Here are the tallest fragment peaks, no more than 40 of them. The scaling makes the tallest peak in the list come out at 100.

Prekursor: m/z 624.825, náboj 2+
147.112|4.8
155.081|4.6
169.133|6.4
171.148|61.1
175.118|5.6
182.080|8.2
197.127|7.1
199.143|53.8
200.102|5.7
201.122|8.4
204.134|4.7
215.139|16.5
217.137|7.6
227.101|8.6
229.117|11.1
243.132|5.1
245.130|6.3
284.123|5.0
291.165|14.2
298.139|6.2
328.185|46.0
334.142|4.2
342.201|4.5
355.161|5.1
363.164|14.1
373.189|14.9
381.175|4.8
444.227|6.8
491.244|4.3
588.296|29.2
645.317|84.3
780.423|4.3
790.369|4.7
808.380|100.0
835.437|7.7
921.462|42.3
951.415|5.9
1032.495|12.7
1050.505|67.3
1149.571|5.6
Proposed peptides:
#1 VVEIYGPEASGK (99%)
Modified residues: none; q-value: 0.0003; Observed mass: 1247.635 Da; Residues whose order the peaks leave open: E8-A9
Identified fragments: 147.112 (y1) | 204.134 (y2) | 291.165 (y3) | 491.244 (y5) | 588.296 (y6) | 645.317 (y7) | 808.380 (y8) | 921.462 (y9) | 1050.505 (y10) | 1149.571 (y11) | 199.143 (b2) | 328.185 (b3) | 790.369 (y8-H2O) | 1032.495 (y10-H2O) | 171.148 (a2) | 155.081 (internal GP) | 201.122 (internal VE-CO) | 215.139 (internal EI-CO) | 227.101 (internal PE) | 229.117 (internal VE) | 243.132 (internal EI) | 284.123 (internal GPE) | 298.139 (internal PEA) | 342.201 (internal VEI) | 355.161 (internal GPEA)

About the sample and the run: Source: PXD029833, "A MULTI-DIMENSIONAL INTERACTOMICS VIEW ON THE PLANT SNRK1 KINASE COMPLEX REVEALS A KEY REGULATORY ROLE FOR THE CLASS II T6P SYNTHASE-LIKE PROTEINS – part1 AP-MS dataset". The sample was prepared from Arabidopsis thaliana. Enzyme used for proteolysis: trypsin.